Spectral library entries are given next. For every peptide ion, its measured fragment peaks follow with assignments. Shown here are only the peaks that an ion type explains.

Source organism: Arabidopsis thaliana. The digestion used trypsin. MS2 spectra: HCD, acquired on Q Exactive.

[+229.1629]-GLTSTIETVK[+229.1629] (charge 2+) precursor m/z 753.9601
230.170 999 whole tag
287.191 308 b1
372.281 264 a2
376.275 806 y1
400.276 430 b2
473.326 78 a3
475.344 246 y2
501.323 299 b3
576.392 455 y3
588.354 245 b4
661.410 142 a5
671.392 99 b5-H2O
689.403 447 b5
705.435 449 y4
744.956 442 precursor-H2O²⁺
774.493 107 a6
784.476 74 b6-H2O
802.488 358 b6
818.521 247 y5
919.567 181 y6
931.530 498 b7
1006.599 270 y7
1014.567 111 b8-H2O
1032.577 336 b8
1107.647 289 y8
1113.637 150 b9-H2O
1131.650 218 b9
Estimated confidence: firm

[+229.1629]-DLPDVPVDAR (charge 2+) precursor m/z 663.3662
158.092 33 y1-NH3
175.119 153 y1
229.128 49 y2-NH3
230.170 156 whole tag
246.156 999 y2
312.154 101 internal PDV
344.153 26 y3-NH3
345.196 397 b1
361.180 24 y3
430.285 124 a2
458.280 254 b2
540.277 50 y5-NH3
557.304 81 y5
654.360 33 precursor-H2O²⁺
656.371 412 y6
670.361 614 b4
741.433 39 a5
769.428 285 b5
771.394 26 y7
866.477 23 b6
868.452 185 y8
981.535 152 y9
1080.575 236 b8
Estimated confidence: firm

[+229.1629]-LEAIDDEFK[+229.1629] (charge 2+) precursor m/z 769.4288
120.080 86 F immonium
230.170 999 whole tag
315.259 222 a1
343.254 338 b1
376.275 425 y1
444.302 100 a2
472.295 419 b2
515.336 108 a3
523.344 228 y2
543.334 349 b3
652.388 419 y3
656.414 222 b4
760.424 104 precursor-H2O²⁺
767.412 392 y4
882.440 351 y5
886.467 417 b6
995.520 193 y6
1015.510 231 b7
1066.564 244 y7
1162.575 89 b8
1177.590 73 y8-H2O
1195.606 256 y8
Estimated confidence: firm

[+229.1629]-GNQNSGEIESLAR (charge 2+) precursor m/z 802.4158
158.091 133 y1-NH3
175.119 676 y1
229.129 174 y2-NH3
230.170 642 whole tag
246.153 109 y2
287.190 118 b1
401.236 213 b2
446.272 413 y4
529.292 135 b3
643.336 214 b4
688.402 256 y6
730.362 145 b5
787.396 166 b6
793.411 291 precursor-H2O²⁺
793.903 999 precursor-NH3²⁺
874.460 117 y8
888.436 129 a7
899.413 99 b7-NH3
916.429 841 b7
961.488 200 y9
1029.517 316 b8
1075.547 196 y10
1158.566 272 b9
1227.582 145 b10-H2O
1245.589 249 b10
1317.634 118 y12
1358.662 109 b11
1429.685 257 b12
Estimated confidence: firm

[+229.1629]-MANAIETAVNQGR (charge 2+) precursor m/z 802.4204
158.091 92 y1-NH3
175.119 244 y1
230.170 999 whole tag
333.215 257 a1
361.210 590 b1
432.246 306 b2
457.213 123 y4-NH3
474.237 119 y4
546.291 388 b3
589.334 158 a4
617.329 507 b4
730.413 414 b5
745.397 398 y7
793.419 198 precursor-H2O²⁺
793.915 584 precursor-NH3²⁺
859.454 420 b6
874.436 379 y8
960.498 269 b7
987.521 329 y9
1013.524 124 b8-H2O
1031.540 364 b8
1058.558 257 y10
1130.616 213 b9
1172.601 420 y11
1243.642 670 y12
Estimated confidence: firm

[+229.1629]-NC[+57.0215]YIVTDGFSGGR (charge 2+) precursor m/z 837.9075
120.081 46 F immonium
158.092 77 y1-NH3
175.119 96 y1
215.113 41 y2-NH3
230.170 229 whole tag
272.135 60 y3-NH3
289.162 39 y3
316.217 61 a1
344.213 172 b1
359.167 87 y4-NH3
376.193 36 y4
476.249 102 a2
504.244 182 b2
562.272 24 y6-H2O
563.259 45 y6-NH3
580.283 999 y6
639.312 111 a3
667.307 304 b3
695.310 64 y7
780.391 361 b4
796.359 124 y8
828.904 103 precursor-H2O²⁺
829.399 226 precursor-NH3²⁺
879.459 232 b5
895.426 185 y9
980.511 62 b6
1008.510 128 y10
1095.533 304 b7
1152.557 90 b8
1171.574 92 y11
1299.632 26 b9
1331.604 93 y12
Estimated confidence: firm